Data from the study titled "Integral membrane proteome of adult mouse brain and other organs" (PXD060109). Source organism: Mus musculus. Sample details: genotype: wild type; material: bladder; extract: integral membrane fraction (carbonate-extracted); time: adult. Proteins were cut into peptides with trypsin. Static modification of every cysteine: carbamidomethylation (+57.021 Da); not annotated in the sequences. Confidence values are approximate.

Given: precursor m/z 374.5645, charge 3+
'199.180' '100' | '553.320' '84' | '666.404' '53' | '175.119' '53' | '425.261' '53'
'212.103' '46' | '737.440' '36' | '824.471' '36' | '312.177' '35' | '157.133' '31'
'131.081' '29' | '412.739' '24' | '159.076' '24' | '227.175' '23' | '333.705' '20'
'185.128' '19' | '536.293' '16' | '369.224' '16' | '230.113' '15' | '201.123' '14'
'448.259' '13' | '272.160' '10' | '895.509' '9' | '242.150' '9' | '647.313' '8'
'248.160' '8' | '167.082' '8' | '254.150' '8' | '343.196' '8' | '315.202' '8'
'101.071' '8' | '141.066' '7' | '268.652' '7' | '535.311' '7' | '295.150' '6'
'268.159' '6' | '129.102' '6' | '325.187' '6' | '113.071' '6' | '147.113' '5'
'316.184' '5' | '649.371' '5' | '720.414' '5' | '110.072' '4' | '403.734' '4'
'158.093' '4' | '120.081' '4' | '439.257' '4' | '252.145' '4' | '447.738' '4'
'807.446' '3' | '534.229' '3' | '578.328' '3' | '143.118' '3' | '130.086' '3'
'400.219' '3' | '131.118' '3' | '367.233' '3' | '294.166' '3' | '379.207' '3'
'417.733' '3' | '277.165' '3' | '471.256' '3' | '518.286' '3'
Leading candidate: LLASALQIHR [0.99]
Calculated mass: 1120.6717 Da; Mass error: -0.0 ppm; Bond coverage: 8 of 9; Protein match: Ectonucleoside triphosphate diphosphohydrolase 2 (Entpd2, O55026); Position in protein: 252-261; Protein's organism: Mus musculus; Neutral mass: 1120.672 Da
Ions assigned: y1 = 175.119; y2 = 312.177; y3 = 425.261; y4 = 553.320; y4(2+) = 277.165; y5 = 666.404; y5(2+) = 333.705; y6 = 737.440; y6(2+) = 369.224; y7 = 824.471; y7(2+) = 412.739; y8 = 895.509; y8(2+) = 448.259; b2 = 227.175; y1-NH3 = 158.093; y2-H2O = 294.166; y2-NH3 = 295.150; y4-H2O = 535.311; y4-NH3 = 536.293; y4-NH3(2+) = 268.652; y5-NH3 = 649.371; y6-NH3 = 720.414; y7-NH3 = 807.446; y7-H2O(2+) = 403.734; y8-H2O(2+) = 439.257; b4-H2O = 367.233; a2 = 199.180; int AS-CO = 131.081; int AS-H2O = 141.066; int LA-CO = 157.133; int AS = 159.076; int LA = 185.128; int ASA-H2O = 212.103; int ASA = 230.113; int LQ = 242.150; int LAS-H2O = 254.150; int LAS = 272.160; int LASA = 343.196; int QIH = 379.207; int SALQ = 400.219; immonium Q = 101.071; immonium H = 110.072